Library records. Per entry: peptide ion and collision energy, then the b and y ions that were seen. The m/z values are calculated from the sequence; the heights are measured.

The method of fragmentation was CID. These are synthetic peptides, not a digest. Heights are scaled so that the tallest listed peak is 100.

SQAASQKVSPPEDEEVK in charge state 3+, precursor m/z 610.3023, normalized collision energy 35
<peaks>
{216.098, 9} b2
{246.181, 2} y2
{287.135, 5} b3
{351.182, 1} b7²⁺
{358.172, 3} b4
{374.672, 2} y6²⁺
{400.717, 4} b8²⁺
{423.198, 1} y7²⁺
{444.233, 9} b9²⁺
{445.204, 1} b5
{471.724, 49} y8²⁺
{492.759, 4} b10²⁺
{504.266, 2} y4
{515.240, 16} y9²⁺
{541.285, 2} b11²⁺
{564.775, 1} y10²⁺
{573.263, 3} b6
{619.293, 1} y5
{628.822, 2} y11²⁺
{692.851, 3} y12²⁺
{701.358, 3} b7
{727.842, 2} b14²⁺
{736.367, 20} y13²⁺
{771.886, 18} y14²⁺
{792.363, 4} b15²⁺
{800.426, 47} b8
{807.404, 100} y15²⁺
{841.897, 13} b16²⁺
{845.389, 12} y7
{887.458, 23} b9
{942.441, 19} y8
{1029.474, 7} y9
</peaks>

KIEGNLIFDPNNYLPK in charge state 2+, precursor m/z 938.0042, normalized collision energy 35
<peaks>
{357.250, 2} y3
{371.229, 2} b3
{520.313, 1} y4
{610.819, 2} y10²⁺
{655.377, 6} b6
{678.351, 2} b12²⁺
{752.893, 1} y13²⁺
{759.883, 5} b13²⁺
{768.461, 15} b7
{816.425, 2} b14²⁺
{817.415, 1} y14²⁺
{845.452, 100} y7
{873.957, 3} y15²⁺
{915.530, 15} b8
{960.479, 13} y8
{1030.557, 82} b9
{1107.547, 34} y9
{1220.631, 18} y10
{1241.652, 2} b11
{1333.715, 5} y11
{1355.695, 2} b12
{1447.758, 2} y12
{1504.779, 8} y13
{1518.759, 4} b13
{1631.843, 29} b14
{1633.822, 5} y14
</peaks>

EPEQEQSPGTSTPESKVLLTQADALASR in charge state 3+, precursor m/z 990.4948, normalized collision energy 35
<peaks>
{333.188, 2} y3
{352.190, 1} y7²⁺
{446.272, 2} y4
{466.743, 1} y9²⁺
{517.309, 7} y5
{523.285, 1} y10²⁺
{613.246, 1} b5
{632.336, 8} y6
{693.409, 3} y13²⁺
{703.373, 15} y7
{736.925, 6} y14²⁺
{741.305, 2} b6
{828.337, 2} b7
{831.432, 13} y8
{849.973, 33} y16²⁺
{900.497, 13} y17²⁺
{906.418, 1} b17²⁺
{932.480, 30} y9
{944.013, 11} y18²⁺
{962.960, 1} b18²⁺
{1019.502, 2} b19²⁺
{1023.047, 5} y20²⁺
{1045.564, 23} y10
{1071.574, 100} y21²⁺
{1115.090, 53} y22²⁺
{1134.056, 3} b21²⁺
{1158.648, 18} y11
{1169.574, 3} b22²⁺
{1170.491, 19} b11
{1179.119, 17} y23²⁺
{1227.088, 3} b23²⁺
{1243.640, 13} y24²⁺
{1257.716, 4} y12
{1271.539, 1} b12
{1307.670, 4} y25²⁺
{1319.148, 2} b25²⁺
{1354.667, 1} b26²⁺
{1372.191, 2} y26²⁺
</peaks>

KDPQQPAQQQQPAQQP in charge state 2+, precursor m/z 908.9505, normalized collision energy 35
<peaks>
{469.241, 3} b4
{540.278, 15} y5
{597.299, 15} b5
{668.336, 4} y6
{723.360, 2} b13²⁺
{765.389, 3} b7
{787.390, 10} b14²⁺
{796.395, 9} y7
{851.419, 100} b15²⁺
{893.448, 6} b8
{924.453, 2} y8
{1021.506, 8} b9
{1052.512, 2} y9
{1149.565, 9} b10
{1220.602, 20} y11
{1277.623, 33} b11
{1348.660, 3} y12
{1445.713, 5} b13
{1573.772, 10} y14
</peaks>

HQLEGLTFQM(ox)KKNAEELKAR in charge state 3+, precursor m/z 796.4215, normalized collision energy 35
<peaks>
{266.125, 7} b2
{379.209, 1} b3
{487.335, 4} y4
{508.251, 4} b4
{529.801, 4} y9²⁺
{616.378, 4} y5
{667.366, 3} y11²⁺
{678.357, 3} b6
{729.382, 10} b12²⁺
{731.396, 3} y12²⁺
{745.420, 10} y6
{779.405, 11} b7
{816.457, 4} y7
{855.454, 9} y14²⁺
{886.443, 4} b15²⁺
{911.996, 1} y15²⁺
{926.473, 1} b8
{930.500, 13} y8
{940.507, 20} y16²⁺
{950.965, 3} b16²⁺
{1005.028, 26} y17²⁺
{1007.507, 1} b17²⁺
{1054.532, 4} b9
{1058.595, 9} y9
{1061.570, 100} y18²⁺
{1071.554, 3} b18²⁺
{1125.599, 24} y19²⁺
{1186.690, 1} y10
</peaks>

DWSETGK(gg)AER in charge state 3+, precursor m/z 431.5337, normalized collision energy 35
<peaks>
{175.119, 1} y1
{302.114, 16} b2
{304.162, 2} y2
{309.172, 2} y4²⁺
{337.683, 3} y5²⁺
{375.199, 7} y3
{388.206, 9} y6²⁺
{389.146, 3} b3
{452.728, 2} y7²⁺
{459.701, 1} b7²⁺
{495.220, 1} b8²⁺
{496.244, 100} y8²⁺
{589.283, 5} y9²⁺
{617.337, 1} y4
{674.358, 1} y5
{775.406, 2} y6
</peaks>

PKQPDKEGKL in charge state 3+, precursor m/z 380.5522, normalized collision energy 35
<peaks>
{132.102, 11} y1
{226.155, 26} b2
{260.197, 4} y2
{283.650, 100} b5²⁺
{287.682, 64} y5²⁺
{317.218, 15} y3
{347.698, 17} b6²⁺
{354.214, 26} b3
{393.721, 25} y7²⁺
{412.219, 9} b7²⁺
{440.730, 8} b8²⁺
{446.261, 17} y4
{451.266, 4} b4
{457.751, 9} y8²⁺
{504.777, 49} b9²⁺
{521.798, 43} y9²⁺
{566.293, 25} b5
{574.356, 43} y5
{689.383, 4} y6
{786.436, 6} y7
</peaks>

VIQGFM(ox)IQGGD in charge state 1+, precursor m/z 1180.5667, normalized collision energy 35
<peaks>
{376.146, 1} y4
{489.230, 3} y5
{545.308, 5} b5
{636.266, 17} y6
{692.344, 35} b6
{783.334, 8} y7
{805.428, 76} b7
{840.356, 29} y8
{933.486, 100} b8
{968.414, 62} y9
{990.508, 40} b9
{1047.529, 70} b10
{1081.498, 3} y10
</peaks>

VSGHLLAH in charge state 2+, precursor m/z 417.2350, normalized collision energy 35
<peaks>
{156.077, 37} y1
{187.108, 7} b2
{227.114, 9} y2
{295.674, 25} y5²⁺
{304.182, 3} b6²⁺
{324.185, 62} y6²⁺
{340.198, 12} y3
{367.701, 100} y7²⁺
{381.188, 14} b4
{453.282, 19} y4
{494.272, 10} b5
{590.341, 6} y5
{607.356, 9} b6
{647.362, 28} y6
{678.393, 33} b7
{734.394, 13} y7
</peaks>

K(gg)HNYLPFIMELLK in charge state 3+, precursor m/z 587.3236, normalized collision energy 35
<peaks>
{260.197, 1} y2
{329.159, 3} b4²⁺
{373.281, 4} y3
{373.728, 3} y6²⁺
{380.204, 1} b2
{385.701, 83} b5²⁺
{434.227, 15} b6²⁺
{494.247, 4} b3
{495.788, 100} y8²⁺
{502.324, 5} y4
{507.761, 22} b7²⁺
{552.330, 3} y9²⁺
{564.303, 15} b8²⁺
{629.824, 4} b9²⁺
{633.364, 14} y5
{633.862, 4} y10²⁺
{657.310, 7} b4
{694.345, 3} b10²⁺
{746.448, 16} y6
{750.887, 6} b11²⁺
{770.394, 54} b5
{807.429, 10} b12²⁺
{893.516, 8} y7
{990.569, 45} y8
{1014.516, 1} b7
</peaks>

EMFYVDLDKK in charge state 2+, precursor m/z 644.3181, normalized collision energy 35
<peaks>
{261.090, 19} b2
{275.208, 66} y2
{390.235, 45} y3
{408.159, 16} b3
{440.742, 10} y7²⁺
{503.319, 53} y4
{514.277, 67} y8²⁺
{571.222, 24} b4
{579.797, 29} y9²⁺
{618.346, 90} y5
{670.291, 12} b5
{717.414, 93} y6
{785.317, 16} b6
{880.477, 100} y7
{898.401, 12} b7
{1013.428, 45} b8
{1027.546, 81} y8
{1141.523, 10} b9
</peaks>

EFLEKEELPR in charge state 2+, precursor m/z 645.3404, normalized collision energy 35
<peaks>
{272.172, 43} y2
{277.118, 20} b2
{385.256, 67} y3
{386.222, 27} y6²⁺
{390.202, 9} b3
{450.743, 12} y7²⁺
{507.285, 68} y8²⁺
{514.298, 74} y4
{519.245, 11} b4
{580.819, 81} y9²⁺
{771.436, 100} y6
{776.383, 14} b6
{900.479, 69} y7
{905.425, 21} b7
{1013.563, 31} y8
{1018.509, 21} b8
{1115.562, 3} b9
</peaks>

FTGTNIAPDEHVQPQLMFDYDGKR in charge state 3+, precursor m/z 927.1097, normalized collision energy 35
<peaks>
{360.235, 5} y3
{475.262, 1} y4
{521.235, 2} b5
{572.776, 1} y9²⁺
{634.320, 7} b6
{638.326, 9} y5
{685.332, 17} y11²⁺
{705.357, 8} b7
{749.361, 2} y12²⁺
{753.353, 4} y6
{754.362, 1} b14²⁺
{798.896, 3} y13²⁺
{818.392, 2} b15²⁺
{867.425, 3} y14²⁺
{874.934, 3} b16²⁺
{900.421, 8} y7
{917.436, 6} b9
{931.946, 2} y15²⁺
{989.460, 6} y16²⁺
{1031.462, 6} y8
{1037.986, 84} y17²⁺
{1071.502, 3} b19²⁺
{1073.505, 100} y18²⁺
{1130.047, 19} y19²⁺
{1144.546, 4} y9
{1187.068, 17} y20²⁺
{1237.592, 3} y21²⁺
{1239.057, 2} b22²⁺
{1266.103, 16} y22²⁺
{1282.606, 3} b12
{1369.657, 10} y11
{1410.665, 6} b13
{1497.715, 2} y12
</peaks>